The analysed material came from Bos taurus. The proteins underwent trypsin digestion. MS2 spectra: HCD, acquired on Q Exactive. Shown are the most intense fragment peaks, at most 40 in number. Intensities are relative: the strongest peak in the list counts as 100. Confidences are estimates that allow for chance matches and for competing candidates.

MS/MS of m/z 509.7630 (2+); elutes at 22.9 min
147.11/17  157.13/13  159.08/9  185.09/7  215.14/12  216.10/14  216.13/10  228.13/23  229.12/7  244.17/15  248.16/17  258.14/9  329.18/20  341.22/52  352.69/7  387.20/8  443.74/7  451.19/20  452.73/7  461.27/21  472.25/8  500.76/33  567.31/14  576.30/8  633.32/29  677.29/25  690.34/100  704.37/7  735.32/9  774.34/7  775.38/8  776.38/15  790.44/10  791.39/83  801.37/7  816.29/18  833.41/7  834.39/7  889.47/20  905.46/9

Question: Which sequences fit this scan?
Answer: GGLTGGDGGVTK (prob. 0.99)

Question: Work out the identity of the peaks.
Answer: y1+ 147.11, internal-TG 159.08, internal-LT 215.14, b3+ 228.13, y2+ 248.16, b4+ 329.18, y9-H2O++ 387.20, y10-H2O++ 443.74, y5+ 461.27, y11-H2O++ 472.25, precursor-H2O++ 500.76, y6+ 576.30, y7+ 633.32, y8+ 690.34, y9+ 791.39

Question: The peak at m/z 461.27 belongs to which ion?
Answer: The ion observed at m/z 461.27 is y5+. It represents the last 5 residues (GGVTK), charge 1+.